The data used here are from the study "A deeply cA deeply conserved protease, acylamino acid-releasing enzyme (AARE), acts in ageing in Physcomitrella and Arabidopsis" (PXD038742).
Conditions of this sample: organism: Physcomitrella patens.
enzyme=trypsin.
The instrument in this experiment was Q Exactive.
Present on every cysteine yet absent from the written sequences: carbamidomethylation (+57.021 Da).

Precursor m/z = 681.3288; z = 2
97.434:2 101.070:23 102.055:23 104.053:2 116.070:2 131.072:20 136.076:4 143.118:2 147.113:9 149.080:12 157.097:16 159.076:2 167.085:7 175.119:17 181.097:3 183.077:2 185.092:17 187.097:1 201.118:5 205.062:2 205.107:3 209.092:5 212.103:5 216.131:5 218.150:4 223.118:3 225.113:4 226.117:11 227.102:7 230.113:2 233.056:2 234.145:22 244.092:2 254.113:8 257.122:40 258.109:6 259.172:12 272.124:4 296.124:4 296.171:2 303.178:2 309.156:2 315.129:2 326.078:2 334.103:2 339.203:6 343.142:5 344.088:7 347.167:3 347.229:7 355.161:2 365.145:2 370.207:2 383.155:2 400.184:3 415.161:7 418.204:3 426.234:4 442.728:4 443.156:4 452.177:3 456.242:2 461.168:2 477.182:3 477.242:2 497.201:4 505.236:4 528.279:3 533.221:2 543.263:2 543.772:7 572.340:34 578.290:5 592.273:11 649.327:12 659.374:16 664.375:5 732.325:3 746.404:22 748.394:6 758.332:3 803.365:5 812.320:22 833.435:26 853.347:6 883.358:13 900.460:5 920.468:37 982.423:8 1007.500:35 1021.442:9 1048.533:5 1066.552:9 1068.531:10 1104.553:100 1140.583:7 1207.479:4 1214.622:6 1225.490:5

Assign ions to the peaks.
a2 101.070 | imm(E) 102.055 | y1 147.113 | int. PS-CO 157.097 | int. PS 185.092 | int. EP-H2O 209.092 | y2-H2O 216.131 | int. PQ 226.117 | int. EP 227.102 | a3 230.113 | y2 234.145 | int. PSS-H2O 254.113 | b3 258.109 | int. PSS 272.124 | int. PQI 339.203 | y3 347.229 | b4 355.161 | int. SSPQ 400.184 | int. SPQI 426.234 | int. PSSSSS 533.221 | y11-H2O^2+ 543.772 | y5 572.340 | y6 659.374 | y7 746.404 | y8 833.435 | y9 920.468 | y10 1007.500 | y11 1104.553

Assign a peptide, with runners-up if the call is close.
GAEPSSSSSPQISK
Estimated probability: 0.99

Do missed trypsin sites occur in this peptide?
Zero.